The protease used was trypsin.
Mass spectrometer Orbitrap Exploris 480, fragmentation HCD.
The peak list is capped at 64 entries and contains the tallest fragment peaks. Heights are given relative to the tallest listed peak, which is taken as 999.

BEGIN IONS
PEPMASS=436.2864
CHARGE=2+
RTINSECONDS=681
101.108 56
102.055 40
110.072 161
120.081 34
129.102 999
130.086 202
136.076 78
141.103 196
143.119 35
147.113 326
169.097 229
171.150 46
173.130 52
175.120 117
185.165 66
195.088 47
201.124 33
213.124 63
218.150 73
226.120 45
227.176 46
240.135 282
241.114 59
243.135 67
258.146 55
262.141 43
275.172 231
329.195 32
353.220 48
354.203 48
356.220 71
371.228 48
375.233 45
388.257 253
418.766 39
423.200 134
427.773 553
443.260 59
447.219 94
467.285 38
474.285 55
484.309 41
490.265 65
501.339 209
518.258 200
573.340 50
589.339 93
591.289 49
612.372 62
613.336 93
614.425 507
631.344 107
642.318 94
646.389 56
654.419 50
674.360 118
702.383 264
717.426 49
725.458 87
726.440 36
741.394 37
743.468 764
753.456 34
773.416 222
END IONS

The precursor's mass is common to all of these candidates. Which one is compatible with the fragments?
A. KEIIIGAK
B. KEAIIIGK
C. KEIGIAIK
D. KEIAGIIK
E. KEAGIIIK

Answer A: KEIIIGAK.

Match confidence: very high, 99%
Peaks accounted for: y1 at 147.113 | y2 at 218.150 | y3 at 275.172 | y4 at 388.257 | y5 at 501.339 | y6 at 614.425 | y7 at 743.468 | b2 at 258.146 | b3 at 371.228 | b4 at 484.309 | b6 at 654.419 | b7 at 725.458 | y1-H2O at 129.102 | y1-NH3 at 130.086 | y2-NH3 at 201.124 | y7-NH3 at 726.440 | b2-H2O at 240.135 | b3-H2O at 353.220 | b3-NH3 at 354.203 | b4-NH3 at 467.285 | a1 at 101.108 | parent-NH3 2+ at 427.773 | int(II) at 227.176 | int(EI) at 243.135 | int(EII) at 356.220 | imm(E) at 102.055